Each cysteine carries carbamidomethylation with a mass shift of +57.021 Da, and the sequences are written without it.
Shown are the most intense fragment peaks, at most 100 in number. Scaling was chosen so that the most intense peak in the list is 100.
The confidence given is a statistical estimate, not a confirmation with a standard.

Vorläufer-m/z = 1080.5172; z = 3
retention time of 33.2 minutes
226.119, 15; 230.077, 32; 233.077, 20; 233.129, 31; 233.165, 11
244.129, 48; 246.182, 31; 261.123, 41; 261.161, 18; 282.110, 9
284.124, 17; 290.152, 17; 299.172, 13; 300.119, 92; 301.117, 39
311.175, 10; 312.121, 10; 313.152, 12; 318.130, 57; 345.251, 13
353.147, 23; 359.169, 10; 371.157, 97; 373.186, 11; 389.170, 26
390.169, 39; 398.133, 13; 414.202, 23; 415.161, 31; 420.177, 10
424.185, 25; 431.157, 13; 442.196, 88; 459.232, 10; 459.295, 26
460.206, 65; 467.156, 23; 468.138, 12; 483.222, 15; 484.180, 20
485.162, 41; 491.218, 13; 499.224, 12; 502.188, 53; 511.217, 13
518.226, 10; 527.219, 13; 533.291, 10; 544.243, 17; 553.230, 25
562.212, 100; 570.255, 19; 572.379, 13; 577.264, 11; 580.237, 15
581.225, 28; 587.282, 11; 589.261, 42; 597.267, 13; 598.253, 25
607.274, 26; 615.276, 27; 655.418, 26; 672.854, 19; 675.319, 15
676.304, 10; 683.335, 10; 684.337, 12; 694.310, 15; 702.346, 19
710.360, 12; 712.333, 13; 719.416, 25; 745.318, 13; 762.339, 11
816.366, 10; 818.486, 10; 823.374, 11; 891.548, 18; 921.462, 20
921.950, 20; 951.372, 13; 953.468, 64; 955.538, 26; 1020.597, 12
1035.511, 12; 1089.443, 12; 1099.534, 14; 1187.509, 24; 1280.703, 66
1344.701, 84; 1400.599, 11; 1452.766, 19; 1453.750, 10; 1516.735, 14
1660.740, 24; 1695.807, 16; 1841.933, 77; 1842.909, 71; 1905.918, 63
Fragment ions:
ion	m/z
y2 +VK	246.182
y3 +V	345.251
y4 +N	459.295
y5 +I	572.379
y6 +M[Oxidation]	719.416
y7 +V	818.486
y8 +H	955.538
y11 +PYE	1344.701
y11(2+)	672.854
y13 +GD	1516.735
y16 +PYE	1905.918
y16(2+)	953.468
b3 +SET	318.130
b4 +A	389.170
b5 +A	460.206
b6 +F	607.274
y6-CH4SO	655.418
y8-CH4SO	891.548
y11-CH4SO	1280.703
y16-CH4SO(2+)	921.462
b3-H2O	300.119
b4-H2O	371.157
b5-H2O	442.196
b6-H2O	589.261
b7-H2O	702.346
internal-TAA-H2O	226.119
internal-TAA	244.129
internal-AAF	290.152
internal-NAL	299.172
internal-DNA	301.117
internal-PYE	390.169
internal-DNAL	414.202
internal-NDNA	415.161
internal-SNDN	431.157
Candidate: SETAAFLSNDNALPYEGDPYEHVM[Oxidation]INVVK
Assignment confidence: 0.99
Next best: none
Elemental formula: C143H215N35O49S | Calculated mass: 3238.5129 Da | Precursor mass error: +5.2 ppm | Explained intensity: 49% | Bonds covered: 14 of 28 | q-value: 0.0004 | Protein: Uncharacterized protein (NITMOv2_3176, A0A0K2GF38) | Protein positions: 103-131 | Species: Nitrospira moscoviensis | Measured neutral mass: 3238.530 Da | Residues the ladder does not order: S1-T3, L7-L13, P14-E16, G17-D18, P19-E21, V28-K29

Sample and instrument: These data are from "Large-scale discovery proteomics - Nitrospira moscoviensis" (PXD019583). Sample source (organism): Nitrospira moscoviensis. Peptides were produced with trypsin as the protease. Spectra were acquired on Q Exactive.